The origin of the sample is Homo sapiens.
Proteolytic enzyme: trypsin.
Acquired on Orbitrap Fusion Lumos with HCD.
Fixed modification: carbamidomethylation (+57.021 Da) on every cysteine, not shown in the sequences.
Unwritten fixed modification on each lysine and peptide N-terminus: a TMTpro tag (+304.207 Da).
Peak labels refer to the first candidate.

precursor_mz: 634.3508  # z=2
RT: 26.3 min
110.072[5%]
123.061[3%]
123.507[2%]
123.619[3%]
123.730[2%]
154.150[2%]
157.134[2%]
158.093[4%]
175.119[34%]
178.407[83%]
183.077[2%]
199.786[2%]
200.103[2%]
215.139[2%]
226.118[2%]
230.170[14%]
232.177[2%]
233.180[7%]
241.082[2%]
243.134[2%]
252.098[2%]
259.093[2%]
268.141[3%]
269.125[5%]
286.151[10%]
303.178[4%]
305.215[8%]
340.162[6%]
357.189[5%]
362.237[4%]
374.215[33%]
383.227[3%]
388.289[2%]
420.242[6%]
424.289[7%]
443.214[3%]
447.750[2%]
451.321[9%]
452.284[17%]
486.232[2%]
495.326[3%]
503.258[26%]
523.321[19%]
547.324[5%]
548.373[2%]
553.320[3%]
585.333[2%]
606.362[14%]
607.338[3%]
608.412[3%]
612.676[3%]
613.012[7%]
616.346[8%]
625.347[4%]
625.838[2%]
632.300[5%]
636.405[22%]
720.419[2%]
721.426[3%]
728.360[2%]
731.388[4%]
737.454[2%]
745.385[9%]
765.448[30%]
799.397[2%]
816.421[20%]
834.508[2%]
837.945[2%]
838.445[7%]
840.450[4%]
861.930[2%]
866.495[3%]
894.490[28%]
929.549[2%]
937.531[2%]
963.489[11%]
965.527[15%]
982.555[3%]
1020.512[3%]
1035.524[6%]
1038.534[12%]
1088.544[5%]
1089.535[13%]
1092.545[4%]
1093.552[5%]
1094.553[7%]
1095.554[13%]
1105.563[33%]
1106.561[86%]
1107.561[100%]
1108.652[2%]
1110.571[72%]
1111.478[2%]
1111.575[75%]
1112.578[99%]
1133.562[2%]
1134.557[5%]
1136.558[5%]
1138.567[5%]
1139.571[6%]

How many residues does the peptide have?
8 residues in total.

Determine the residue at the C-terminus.
R = arginine.

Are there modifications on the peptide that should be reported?
No, there is none to report.

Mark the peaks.
175.119 (y1+) | 374.215 (y3+) | 765.448 (b4+) | 894.490 (b5+) | 503.258 (y4+) | 636.405 (b3+) | 816.421 (y7+) | 523.321 (b2+) | 452.284 (b1+) | 965.527 (b6+) | 286.151 (y2-NH3+) | 745.385 (y6+) | 305.215 (intact tag) | 424.289 (a1+) | 632.300 (y5+) | 357.189 (y3-NH3+) | 158.093 (y1-NH3+) | 303.178 (y2+) | 625.347 (precursor-H2O++) | 443.214 (int. ALEE) | 608.412 (a3+) | 866.495 (a5+) | 495.326 (a2+) | 937.531 (a6+) | 486.232 (y4-NH3+) | 728.360 (y6-NH3+) | 799.397 (y7-NH3+) | 625.838 (precursor-NH3++) | 737.454 (a4+)

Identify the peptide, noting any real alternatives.
FALEEAQR (99%)